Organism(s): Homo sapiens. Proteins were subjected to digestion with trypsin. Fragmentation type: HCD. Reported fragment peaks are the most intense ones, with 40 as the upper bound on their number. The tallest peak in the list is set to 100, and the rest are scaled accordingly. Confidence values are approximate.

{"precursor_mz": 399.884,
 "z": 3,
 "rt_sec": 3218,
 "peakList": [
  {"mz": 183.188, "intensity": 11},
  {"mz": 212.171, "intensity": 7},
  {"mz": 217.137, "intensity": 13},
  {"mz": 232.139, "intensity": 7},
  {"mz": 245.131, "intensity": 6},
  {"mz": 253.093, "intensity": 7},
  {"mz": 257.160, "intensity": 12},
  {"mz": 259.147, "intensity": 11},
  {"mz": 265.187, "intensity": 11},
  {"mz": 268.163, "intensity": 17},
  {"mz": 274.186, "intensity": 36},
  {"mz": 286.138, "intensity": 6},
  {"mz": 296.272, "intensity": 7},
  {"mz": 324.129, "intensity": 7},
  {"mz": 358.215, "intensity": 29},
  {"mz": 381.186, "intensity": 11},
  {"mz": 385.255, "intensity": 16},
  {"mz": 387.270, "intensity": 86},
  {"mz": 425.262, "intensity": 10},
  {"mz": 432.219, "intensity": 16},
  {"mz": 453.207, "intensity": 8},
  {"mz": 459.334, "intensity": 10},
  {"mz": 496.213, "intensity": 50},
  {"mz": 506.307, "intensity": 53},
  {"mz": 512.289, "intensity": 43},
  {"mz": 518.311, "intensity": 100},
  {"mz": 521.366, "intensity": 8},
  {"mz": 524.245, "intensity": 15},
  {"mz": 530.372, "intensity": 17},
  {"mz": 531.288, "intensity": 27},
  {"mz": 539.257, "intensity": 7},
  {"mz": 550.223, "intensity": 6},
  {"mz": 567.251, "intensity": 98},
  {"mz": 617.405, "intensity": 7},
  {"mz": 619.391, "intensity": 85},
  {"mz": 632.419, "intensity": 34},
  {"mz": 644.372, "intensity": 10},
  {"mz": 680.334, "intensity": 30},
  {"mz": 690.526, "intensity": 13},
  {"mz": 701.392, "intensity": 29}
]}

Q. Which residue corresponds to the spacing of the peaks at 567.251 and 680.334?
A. They sit 113.083 apart, and that matches leucine or isoleucine (L/I) (residue mass 113.084).

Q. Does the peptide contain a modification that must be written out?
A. Reportable modification: yes; carbamylation on the N-terminus.

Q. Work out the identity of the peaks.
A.
y2 +VR	274.19
y3 +I	387.27
y4 +M	518.31
b3 +[+43.0058]-SLH	381.19
b4 +D	496.21
b5 +A	567.25
b6 +I	680.33
y2-NH3	257.16
a5	539.26
internal IM-CO	217.14
internal IM	245.13
internal HD	253.09
internal HDA	324.13
internal IMI	358.22

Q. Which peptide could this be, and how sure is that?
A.
1. [+43.0058]-SLHDAIMIVR [0.99]

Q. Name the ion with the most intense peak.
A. The peak at m/z 518.311 is y4: the last 4 residues (MIVR), charge 1+.

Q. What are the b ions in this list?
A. b3, b4, b5 and b6.